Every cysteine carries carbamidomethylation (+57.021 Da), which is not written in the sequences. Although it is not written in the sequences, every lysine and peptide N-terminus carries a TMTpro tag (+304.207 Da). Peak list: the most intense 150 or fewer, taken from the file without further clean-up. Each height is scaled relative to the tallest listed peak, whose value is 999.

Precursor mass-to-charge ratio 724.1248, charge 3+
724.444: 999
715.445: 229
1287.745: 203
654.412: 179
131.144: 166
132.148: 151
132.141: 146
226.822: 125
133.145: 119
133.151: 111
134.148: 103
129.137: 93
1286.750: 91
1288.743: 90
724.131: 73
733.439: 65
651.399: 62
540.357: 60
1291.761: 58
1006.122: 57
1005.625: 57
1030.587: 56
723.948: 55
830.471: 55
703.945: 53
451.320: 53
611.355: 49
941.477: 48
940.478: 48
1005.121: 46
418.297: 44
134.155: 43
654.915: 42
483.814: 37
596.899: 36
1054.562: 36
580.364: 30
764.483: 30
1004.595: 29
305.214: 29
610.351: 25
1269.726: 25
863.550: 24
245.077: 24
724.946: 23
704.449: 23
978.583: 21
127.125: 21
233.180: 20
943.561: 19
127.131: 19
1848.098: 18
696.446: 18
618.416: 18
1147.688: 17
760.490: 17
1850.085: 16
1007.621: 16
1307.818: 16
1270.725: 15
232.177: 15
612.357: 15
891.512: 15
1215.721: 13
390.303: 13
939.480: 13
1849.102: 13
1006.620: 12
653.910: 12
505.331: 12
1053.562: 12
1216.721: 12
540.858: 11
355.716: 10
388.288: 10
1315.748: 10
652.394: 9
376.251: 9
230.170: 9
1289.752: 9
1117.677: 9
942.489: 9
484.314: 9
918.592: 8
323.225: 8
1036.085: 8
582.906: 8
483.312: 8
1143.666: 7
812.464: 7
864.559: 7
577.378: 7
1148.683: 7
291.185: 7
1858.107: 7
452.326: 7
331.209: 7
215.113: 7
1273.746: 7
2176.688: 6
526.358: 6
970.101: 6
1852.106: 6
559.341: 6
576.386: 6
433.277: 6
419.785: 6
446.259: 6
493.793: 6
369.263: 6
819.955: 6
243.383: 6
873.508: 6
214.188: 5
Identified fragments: 654.412 b6²⁺, 131.144 reporter, 132.148 reporter, 132.141 reporter, 133.145 reporter, 133.151 reporter, 134.148 reporter, 129.137 reporter, 651.399 y3, 540.357 b4²⁺, 703.945 b7²⁺, 451.320 y1, 134.155 reporter, 654.915 b6²⁺ M+1, 483.814 b3²⁺, 596.899 b5²⁺, 580.364 y2, 764.483 y4, 305.214 cleaved tag, 863.550 y5, 704.449 b7²⁺ M+1, 978.583 y6, 127.125 reporter, 127.131 reporter, 760.490 b8²⁺, 1307.818 b6, 540.858 b4²⁺ M+1, 484.314 b3²⁺ M+1, 864.559 y5 M+1, 452.326 y1 M+1, 419.785 b2²⁺, 369.263 b1²⁺
Possible identities: {"KTQLIDVIAEK": "confident"}
Formula: C80[13C]21H175N17[15N]6O27
Share of listed intensity explained: 35%
Cleavages seen: 10 of 10
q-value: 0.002
Peptide ends: one end was not made by the enzyme
Order taken from the database: none

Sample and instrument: The digest was prepared with trypsin. The mass spectrometer used for acquisition was Orbitrap Fusion Lumos.